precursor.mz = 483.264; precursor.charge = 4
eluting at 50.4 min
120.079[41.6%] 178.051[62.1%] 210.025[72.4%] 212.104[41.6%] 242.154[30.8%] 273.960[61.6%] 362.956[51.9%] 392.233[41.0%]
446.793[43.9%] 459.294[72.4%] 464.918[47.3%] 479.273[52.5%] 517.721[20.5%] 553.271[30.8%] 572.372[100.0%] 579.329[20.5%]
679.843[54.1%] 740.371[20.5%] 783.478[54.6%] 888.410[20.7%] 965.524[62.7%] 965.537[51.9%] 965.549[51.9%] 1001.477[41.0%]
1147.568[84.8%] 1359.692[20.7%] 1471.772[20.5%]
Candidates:
1) KENEKEELFPNLLQAK (possible, 60%)
Precursor neutral mass: 1929.027 Da
Fragment annotation: 459.294 = y4, 572.372 = y5 +L, 783.478 = y7 +PN, 392.233 = y7(2+), 1147.568 = b9, 679.843 = b11(2+) +PN, 740.371 = b6-H2O, 965.524 = p(2+), 120.079 = imm(F)

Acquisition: enzyme=trypsin.